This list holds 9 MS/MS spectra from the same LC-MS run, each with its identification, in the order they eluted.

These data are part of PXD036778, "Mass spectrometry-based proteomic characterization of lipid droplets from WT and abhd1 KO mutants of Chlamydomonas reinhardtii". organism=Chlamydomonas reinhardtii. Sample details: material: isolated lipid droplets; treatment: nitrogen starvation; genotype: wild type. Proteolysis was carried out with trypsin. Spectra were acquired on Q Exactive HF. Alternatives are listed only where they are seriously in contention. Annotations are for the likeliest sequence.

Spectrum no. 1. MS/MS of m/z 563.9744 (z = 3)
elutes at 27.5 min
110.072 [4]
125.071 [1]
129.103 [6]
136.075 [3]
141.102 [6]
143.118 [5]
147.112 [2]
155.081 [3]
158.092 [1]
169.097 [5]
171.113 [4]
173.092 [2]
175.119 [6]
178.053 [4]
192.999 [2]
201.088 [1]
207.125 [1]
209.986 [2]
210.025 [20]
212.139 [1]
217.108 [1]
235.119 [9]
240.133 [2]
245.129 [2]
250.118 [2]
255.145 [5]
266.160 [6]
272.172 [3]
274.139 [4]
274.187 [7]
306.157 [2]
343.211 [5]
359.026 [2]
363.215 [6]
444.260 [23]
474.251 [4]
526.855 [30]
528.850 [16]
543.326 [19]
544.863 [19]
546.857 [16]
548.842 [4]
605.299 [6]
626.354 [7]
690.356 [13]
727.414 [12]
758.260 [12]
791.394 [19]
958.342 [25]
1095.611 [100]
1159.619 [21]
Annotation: 175.12 (y1 +R) | 272.17 (y2 +P) | 343.21 (y3 +A) | 444.26 (y4 +T) | 543.33 (y5 +V) | 690.36 (y6 +M(ox)) | 791.39 (y7 +T) | 1159.62 (y11) | 169.10 (b2 +AP) | 266.16 (b5++ +PHK) | 158.09 (y1-NH3) | 255.15 (y2-NH3) | 727.41 (y7-CH4SO) | 1095.61 (y11-CH4SO) | 141.10 (a2) | 363.22 (PHK internal) | 110.07 (immonium H)
Rank 1: APPHKPAVTTM(ox)VTAPR [99%]
Bond coverage: 9 of 15 | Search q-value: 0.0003 | Measured neutral mass: 1688.901 Da

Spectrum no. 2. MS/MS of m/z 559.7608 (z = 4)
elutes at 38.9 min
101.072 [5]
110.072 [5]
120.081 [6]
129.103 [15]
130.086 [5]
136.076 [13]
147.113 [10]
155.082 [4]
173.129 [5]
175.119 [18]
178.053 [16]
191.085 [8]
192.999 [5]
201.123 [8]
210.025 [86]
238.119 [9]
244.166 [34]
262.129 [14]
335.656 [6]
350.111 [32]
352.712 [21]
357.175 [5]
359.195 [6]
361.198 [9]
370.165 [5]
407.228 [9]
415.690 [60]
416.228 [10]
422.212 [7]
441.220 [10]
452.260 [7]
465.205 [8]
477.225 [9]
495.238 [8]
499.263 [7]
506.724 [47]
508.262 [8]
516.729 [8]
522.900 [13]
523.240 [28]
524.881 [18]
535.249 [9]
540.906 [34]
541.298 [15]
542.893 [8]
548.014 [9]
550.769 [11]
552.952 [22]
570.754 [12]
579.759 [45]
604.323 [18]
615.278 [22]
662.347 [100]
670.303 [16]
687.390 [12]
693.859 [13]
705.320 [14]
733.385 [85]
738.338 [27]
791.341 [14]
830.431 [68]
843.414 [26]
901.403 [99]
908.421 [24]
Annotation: 147.11 (y1 +K) | 604.32 (y5) | 523.24 (b5) | 670.30 (b6 +F) | 335.66 (b6++) | 465.21 (b8++ +C(cam)V) | 579.76 (b10++ +TQ) | 615.28 (b11++ +A) | 129.10 (y1-H2O) | 130.09 (y1-NH3) | 359.20 (y3-NH3) | 843.41 (y7-NH3) | 422.21 (y7-NH3++) | 495.24 (y8-H2O++) | 506.72 (b9-H2O++) | 570.75 (b10-H2O++) | 357.18 (QDL internal) | 101.07 (immonium Q) | 110.07 (immonium H) | 120.08 (immonium F)
Rank 1: RGDGHFC(cam)VTQAM(ox)QQDLQTK [90%]
Bond coverage: 7 of 18 | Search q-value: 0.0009 | Measured neutral mass: 2235.014 Da

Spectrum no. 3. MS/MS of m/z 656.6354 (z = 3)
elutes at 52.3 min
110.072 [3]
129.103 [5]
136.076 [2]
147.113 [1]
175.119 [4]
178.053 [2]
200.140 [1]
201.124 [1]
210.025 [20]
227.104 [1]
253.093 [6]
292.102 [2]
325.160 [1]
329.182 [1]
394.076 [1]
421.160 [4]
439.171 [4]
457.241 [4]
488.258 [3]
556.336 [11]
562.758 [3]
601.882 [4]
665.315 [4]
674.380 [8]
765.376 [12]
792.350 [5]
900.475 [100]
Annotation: 175.12 (y1 +R) | 674.38 (y6) | 900.48 (y8 +PE) | 765.38 (y13++) | 253.09 (b2 +HD) | 439.17 (b3 +W) | 329.18 (y6-NH3++) | 421.16 (b3-H2O) | 227.10 (PE internal) | 110.07 (immonium H)
Rank 1: HDWPEDC(cam)KPESEALVR [90%]
Bond coverage: 5 of 15 | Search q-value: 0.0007 | Measured neutral mass: 1966.884 Da

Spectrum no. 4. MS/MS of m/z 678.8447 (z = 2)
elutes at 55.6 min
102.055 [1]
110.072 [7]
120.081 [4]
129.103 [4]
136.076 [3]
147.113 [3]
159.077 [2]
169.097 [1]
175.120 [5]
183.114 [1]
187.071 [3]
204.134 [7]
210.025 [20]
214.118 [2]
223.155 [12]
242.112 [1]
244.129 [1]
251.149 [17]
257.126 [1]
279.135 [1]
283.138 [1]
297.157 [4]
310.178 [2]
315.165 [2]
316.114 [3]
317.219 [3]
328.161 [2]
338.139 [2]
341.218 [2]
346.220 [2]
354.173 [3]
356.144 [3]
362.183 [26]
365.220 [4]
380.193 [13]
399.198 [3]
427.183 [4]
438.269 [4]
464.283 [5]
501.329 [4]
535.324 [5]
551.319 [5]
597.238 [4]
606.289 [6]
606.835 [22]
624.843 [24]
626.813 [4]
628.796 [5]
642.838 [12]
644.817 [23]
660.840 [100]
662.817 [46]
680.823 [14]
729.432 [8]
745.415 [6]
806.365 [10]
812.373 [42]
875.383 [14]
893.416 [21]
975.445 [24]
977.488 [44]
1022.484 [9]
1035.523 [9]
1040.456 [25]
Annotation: 147.11 (y1 +K) | 204.13 (y2 +G) | 317.22 (y3 +I) | 464.28 (y4 +F) | 551.32 (y5 +S) | 977.49 (y9) | 251.15 (b2 +HL) | 380.19 (b3 +E) | 606.29 (b5 +PE) | 806.37 (b7 +EA) | 1040.46 (b9 +SF) | 129.10 (y1-H2O) | 362.18 (b3-H2O) | 875.38 (b8-H2O) | 223.16 (a2) | 356.14 (EPE internal) | 427.18 (PEEA internal) | 102.06 (immonium E) | 110.07 (immonium H) | 120.08 (immonium F)
Rank 1: HLEPEEASFIGK [99%]
Bond coverage: 8 of 11 | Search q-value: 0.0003 | Measured neutral mass: 1355.675 Da

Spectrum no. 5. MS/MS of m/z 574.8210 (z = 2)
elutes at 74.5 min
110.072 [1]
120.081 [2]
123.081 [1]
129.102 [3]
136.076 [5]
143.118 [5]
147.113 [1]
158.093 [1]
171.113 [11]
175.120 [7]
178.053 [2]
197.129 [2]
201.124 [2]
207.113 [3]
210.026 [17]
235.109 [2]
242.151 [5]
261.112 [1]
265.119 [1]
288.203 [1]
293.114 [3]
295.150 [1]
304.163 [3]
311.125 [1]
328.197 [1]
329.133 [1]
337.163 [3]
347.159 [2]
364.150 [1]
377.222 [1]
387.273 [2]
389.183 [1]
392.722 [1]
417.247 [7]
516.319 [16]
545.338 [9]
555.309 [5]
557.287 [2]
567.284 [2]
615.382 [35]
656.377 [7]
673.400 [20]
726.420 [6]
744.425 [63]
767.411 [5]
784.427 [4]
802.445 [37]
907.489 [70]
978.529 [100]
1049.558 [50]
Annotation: 175.12 (y1 +R) | 288.20 (y2 +L) | 387.27 (y3 +V) | 516.32 (y4 +E) | 615.38 (y5 +V) | 744.43 (y6 +E) | 907.49 (y7 +Y) | 978.53 (y8 +A) | 1049.56 (y9 +A) | 171.11 (b2 +VA) | 242.15 (b3 +A) | 158.09 (y1-NH3) | 726.42 (y6-H2O) | 143.12 (a2) | 207.11 (AY-CO internal) | 235.11 (AY internal) | 265.12 (YE-CO internal) | 293.11 (YE internal) | 364.15 (AYE internal) | 136.08 (immonium Y)
Rank 1: VAAYEVEVLR [99%]
Bond coverage: 9 of 9 | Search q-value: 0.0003 | Measured neutral mass: 1147.627 Da

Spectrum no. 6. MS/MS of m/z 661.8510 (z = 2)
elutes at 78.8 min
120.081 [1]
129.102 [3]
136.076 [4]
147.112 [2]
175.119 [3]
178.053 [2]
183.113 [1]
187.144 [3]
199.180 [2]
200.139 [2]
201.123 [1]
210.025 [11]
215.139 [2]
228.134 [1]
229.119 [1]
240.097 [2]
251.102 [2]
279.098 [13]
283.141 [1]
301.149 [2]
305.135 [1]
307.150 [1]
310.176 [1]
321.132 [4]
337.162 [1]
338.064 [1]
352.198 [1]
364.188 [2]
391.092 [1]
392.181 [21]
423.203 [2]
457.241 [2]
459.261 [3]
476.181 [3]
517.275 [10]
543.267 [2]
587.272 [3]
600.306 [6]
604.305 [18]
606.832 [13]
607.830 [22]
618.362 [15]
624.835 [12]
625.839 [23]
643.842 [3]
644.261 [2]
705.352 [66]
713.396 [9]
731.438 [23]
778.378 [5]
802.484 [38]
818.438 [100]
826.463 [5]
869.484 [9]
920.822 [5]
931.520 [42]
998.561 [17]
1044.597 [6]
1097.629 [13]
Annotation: 175.12 (y1 +R) | 517.28 (y5) | 604.31 (y6 +S) | 705.35 (y7 +T) | 818.44 (y8 +I) | 931.52 (y9 +I) | 1044.60 (y10 +L) | 279.10 (b2 +YD) | 392.18 (b3 +L) | 251.10 (a2) | 364.19 (a3) | 187.14 (IT-CO internal) | 201.12 (DL-CO internal) | 215.14 (IT internal) | 229.12 (DL internal) | 136.08 (immonium Y)
Rank 1: YDLIITSPSGTR [99%]
Bond coverage: 7 of 11 | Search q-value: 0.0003 | Measured neutral mass: 1321.687 Da

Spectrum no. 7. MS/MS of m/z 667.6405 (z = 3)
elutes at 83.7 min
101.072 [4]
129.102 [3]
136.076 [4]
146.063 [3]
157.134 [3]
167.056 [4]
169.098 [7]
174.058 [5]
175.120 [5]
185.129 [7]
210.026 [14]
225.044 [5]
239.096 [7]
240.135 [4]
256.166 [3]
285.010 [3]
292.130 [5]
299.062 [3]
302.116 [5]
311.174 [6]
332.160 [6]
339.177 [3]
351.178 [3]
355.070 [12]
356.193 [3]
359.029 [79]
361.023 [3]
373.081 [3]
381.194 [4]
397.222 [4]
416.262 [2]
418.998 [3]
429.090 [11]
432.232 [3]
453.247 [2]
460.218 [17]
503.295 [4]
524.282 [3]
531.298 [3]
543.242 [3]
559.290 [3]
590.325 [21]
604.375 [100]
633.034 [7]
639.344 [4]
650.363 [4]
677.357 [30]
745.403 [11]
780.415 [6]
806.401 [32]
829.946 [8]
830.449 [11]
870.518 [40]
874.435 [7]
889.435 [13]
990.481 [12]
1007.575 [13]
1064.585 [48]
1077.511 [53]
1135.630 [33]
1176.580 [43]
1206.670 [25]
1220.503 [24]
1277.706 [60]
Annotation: 175.12 (y1 +R) | 416.26 (y4 +GLA) | 503.30 (y5 +S) | 590.33 (y6 +S) | 677.36 (y7 +S) | 806.40 (y8 +E) | 174.06 (b1 +(ac)-M) | 302.12 (b2 +Q) | 889.44 (y9-CH4SO) | 990.48 (y10-CH4SO) | 1077.51 (y11-CH4SO) | 1176.58 (y12-CH4SO) | 146.06 (a1) | 101.07 (immonium Q) | 136.08 (immonium Y)
Rank 1: (ac)-MQPAYQVSTM(ox)ESSSGLAR [90%]
Bond coverage: 8 of 17 | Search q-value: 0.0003 | Measured neutral mass: 1999.900 Da
Looks chimeric with: LAASPAAAAAAAGHGAVVQLQR (3+), giving 185.13 (b2) | 256.17 (b3) | 870.52 (y8) | 1007.58 (y9) | 1135.63 (y11) | 1206.67 (y12) | 1277.71 (y13)

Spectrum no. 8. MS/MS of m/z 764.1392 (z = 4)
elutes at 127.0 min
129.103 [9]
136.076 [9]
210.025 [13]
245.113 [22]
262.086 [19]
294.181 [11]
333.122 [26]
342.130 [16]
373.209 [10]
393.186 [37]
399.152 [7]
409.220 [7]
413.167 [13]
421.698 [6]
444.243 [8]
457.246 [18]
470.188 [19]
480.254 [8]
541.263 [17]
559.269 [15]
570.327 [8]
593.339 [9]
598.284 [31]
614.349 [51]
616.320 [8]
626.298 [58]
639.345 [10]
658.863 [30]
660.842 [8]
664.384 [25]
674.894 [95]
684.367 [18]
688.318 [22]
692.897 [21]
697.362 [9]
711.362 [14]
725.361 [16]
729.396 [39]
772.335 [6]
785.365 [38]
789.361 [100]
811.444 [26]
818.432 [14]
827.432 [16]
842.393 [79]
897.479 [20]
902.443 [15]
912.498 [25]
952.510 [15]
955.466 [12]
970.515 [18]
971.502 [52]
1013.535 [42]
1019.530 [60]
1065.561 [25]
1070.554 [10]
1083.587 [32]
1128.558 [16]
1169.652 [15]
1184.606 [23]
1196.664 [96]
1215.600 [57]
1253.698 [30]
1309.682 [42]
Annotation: 245.11 (y2 +PE) | 373.21 (y3 +K) | 444.24 (y4 +A) | 559.27 (y5 +D) | 688.32 (y6 +E) | 785.37 (y7 +P) | 393.19 (y7++) | 842.39 (y8 +G) | 421.70 (y8++) | 955.47 (y9 +L) | 897.48 (y17++) | 1019.53 (y19++ +PF) | 262.09 (b2 +M(ox)N) | 333.12 (b3 +A) | 626.30 (b6 +PPV) | 789.36 (b7 +Y) | 902.44 (b8 +L) | 541.26 (y5-H2O) | 725.36 (b7-CH4SO) | 772.34 (b7-NH3) | 294.18 (PPV internal) | 342.13 (PED internal) | 399.15 (GPED internal) | 413.17 (PEDA internal) | 457.25 (PPVY internal) | 570.33 (PPVYL internal) | 616.32 (PFTNR internal) | 684.37 (PPVYLN internal) | 136.08 (immonium Y)
Rank 1: M(ox)NAPPVYLNPFTNRIPGSILGPEDAKPE [99%]
Bond coverage: 15 of 27 | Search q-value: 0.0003 | Measured neutral mass: 3052.528 Da

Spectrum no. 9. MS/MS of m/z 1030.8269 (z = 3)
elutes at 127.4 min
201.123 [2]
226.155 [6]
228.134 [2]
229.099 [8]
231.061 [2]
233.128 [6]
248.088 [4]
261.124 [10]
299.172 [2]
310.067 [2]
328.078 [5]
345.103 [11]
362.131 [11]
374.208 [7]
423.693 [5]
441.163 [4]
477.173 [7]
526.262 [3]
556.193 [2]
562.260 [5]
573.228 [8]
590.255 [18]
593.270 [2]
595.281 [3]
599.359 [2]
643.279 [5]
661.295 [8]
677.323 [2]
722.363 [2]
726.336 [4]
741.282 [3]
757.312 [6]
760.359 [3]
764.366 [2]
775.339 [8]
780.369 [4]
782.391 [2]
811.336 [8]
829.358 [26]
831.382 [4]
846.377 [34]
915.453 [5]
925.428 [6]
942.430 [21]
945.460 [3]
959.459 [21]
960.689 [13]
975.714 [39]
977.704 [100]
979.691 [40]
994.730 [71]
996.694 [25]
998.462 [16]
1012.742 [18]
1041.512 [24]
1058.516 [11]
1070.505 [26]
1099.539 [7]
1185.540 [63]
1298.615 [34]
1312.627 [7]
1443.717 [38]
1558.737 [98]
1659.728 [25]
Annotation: 248.09 (y2 +ND) | 362.13 (y3 +N) | 760.36 (y7) | 1659.73 (y17) | 477.17 (b4) | 590.26 (b5 +L) | 661.30 (b6 +A) | 775.34 (b7 +N) | 846.38 (b8 +A) | 959.46 (b9 +L) | 1058.52 (b10 +V) | 231.06 (y2-NH3) | 345.10 (y3-NH3) | 526.26 (b5-CH4SO) | 573.23 (b5-NH3) | 643.28 (b6-H2O) | 829.36 (b8-NH3) | 942.43 (b9-NH3) | 1041.51 (b10-NH3) | 1070.51 (b21-NH3++) | 562.26 (a5) | 299.17 (NLA internal) | 374.21 (PYL internal)
Rank 1: SM(ox)QNLANALVPYLPKPSSGGDSSGIDINND [90%]
Bond coverage: 11 of 29 | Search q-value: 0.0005 | Measured neutral mass: 3089.459 Da